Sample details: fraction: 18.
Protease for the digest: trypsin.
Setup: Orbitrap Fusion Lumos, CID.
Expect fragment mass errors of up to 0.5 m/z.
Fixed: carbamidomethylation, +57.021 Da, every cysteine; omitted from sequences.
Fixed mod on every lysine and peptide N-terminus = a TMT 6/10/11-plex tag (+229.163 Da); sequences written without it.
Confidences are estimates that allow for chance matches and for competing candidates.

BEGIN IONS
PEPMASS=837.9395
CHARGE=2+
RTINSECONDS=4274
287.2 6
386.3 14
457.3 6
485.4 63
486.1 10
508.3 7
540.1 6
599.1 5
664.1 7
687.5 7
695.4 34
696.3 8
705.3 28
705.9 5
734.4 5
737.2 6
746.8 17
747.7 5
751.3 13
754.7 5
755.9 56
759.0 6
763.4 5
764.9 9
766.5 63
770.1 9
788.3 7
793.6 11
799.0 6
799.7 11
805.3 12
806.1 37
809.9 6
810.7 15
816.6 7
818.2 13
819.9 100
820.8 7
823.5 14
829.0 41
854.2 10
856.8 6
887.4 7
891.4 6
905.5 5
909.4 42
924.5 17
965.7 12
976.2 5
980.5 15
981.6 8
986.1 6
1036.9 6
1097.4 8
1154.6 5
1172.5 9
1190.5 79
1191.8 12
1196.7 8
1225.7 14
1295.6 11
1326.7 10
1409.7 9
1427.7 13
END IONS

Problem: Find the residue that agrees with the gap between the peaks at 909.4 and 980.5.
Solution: Observed 71.1, residue mass 71.0, matched to alanine (A).

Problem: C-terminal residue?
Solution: Glutamine, Q.

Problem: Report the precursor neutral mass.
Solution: It comes to 1673.864 Da, via (m/z − 1.00728) × 2.

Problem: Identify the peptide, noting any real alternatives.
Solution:
1. GVVPLAGTDGETTTQ (confident, 99%)

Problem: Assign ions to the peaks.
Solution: {"b1+": 287.2, "b2+": 386.3, "a3+": 457.3, "b3+": 485.4, "b5+": 695.4, "b5+ 13C": 696.3, "y7-NH3+": 734.4, "y7+": 751.3, "b6+": 766.5, "b7+": 823.5, "parent-H2O++": 829.0, "y9-H2O+": 891.4, "y9+": 909.4, "b8+": 924.5, "y10+": 980.5, "y10+ 13C": 981.6, "y12-H2O+": 1172.5, "y12+": 1190.5, "b11+": 1225.7, "b12+": 1326.7, "b13-H2O+": 1409.7, "b13+": 1427.7}

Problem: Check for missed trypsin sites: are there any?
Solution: None were missed.